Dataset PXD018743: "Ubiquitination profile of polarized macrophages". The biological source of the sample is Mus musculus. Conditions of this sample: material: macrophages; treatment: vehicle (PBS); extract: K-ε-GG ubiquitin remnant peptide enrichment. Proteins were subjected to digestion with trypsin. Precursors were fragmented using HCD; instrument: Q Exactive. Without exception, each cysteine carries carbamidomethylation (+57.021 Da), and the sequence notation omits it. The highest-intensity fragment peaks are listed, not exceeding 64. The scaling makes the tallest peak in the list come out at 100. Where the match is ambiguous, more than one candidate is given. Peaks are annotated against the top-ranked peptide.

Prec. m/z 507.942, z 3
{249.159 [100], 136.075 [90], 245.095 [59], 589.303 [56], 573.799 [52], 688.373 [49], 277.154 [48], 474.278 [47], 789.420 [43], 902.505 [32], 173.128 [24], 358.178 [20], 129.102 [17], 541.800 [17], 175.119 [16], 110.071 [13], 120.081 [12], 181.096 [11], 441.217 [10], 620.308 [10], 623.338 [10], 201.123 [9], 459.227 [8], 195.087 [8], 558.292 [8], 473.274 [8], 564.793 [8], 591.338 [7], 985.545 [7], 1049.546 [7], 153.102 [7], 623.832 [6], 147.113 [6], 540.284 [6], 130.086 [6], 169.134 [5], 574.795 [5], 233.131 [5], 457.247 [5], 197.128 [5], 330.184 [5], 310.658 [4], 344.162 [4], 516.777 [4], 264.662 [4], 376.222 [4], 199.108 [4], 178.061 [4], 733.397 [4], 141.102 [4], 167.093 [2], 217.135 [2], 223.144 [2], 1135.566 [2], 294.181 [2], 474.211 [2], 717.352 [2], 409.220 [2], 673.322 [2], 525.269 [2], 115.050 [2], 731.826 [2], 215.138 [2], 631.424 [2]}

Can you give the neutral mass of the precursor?
1520.804 Da, the result of (m/z minus 1.00728) times 3.

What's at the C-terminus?
Arginine, symbol R.

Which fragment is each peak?
175.119 y1 | 474.278 y3 | 589.303 y4 | 688.373 y5 | 789.420 y6 | 902.505 y7 | 1049.546 y8 | 525.269 y8++ | 573.799 y9++ | 623.338 y10++ | 277.154 b2 | 376.222 b3 | 473.274 b4 | 620.308 b5 | 733.397 b6 | 457.247 y3-NH3 | 985.545 y8-CH4SO | 541.800 y9-CH4SO++ | 564.793 y9-H2O++ | 591.338 y10-CH4SO++ | 249.159 a2 | 169.134 VP-CO internal | 173.128 TV-CO internal | 197.128 VP internal | 201.123 TV internal | 215.138 IT internal | 245.095 PM(ox) internal | 344.162 VPM(ox) internal | 358.178 PM(ox)I internal | 459.227 PM(ox)IT internal | 558.292 PM(ox)ITV internal | 673.322 PM(ox)ITVD internal | 136.075 Y immonium

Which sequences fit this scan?
* YIVPM(ox)ITVDGK(gg)R (very strong, 99%)

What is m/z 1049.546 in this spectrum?
You are looking at y8 at m/z 1049.546, which corresponds to the last 8 residues (MITVDGKR), charge 1+.

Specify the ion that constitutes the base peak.
m/z 249.159 represents a2, namely the first 2 residues (YI), charge 1+, minus CO.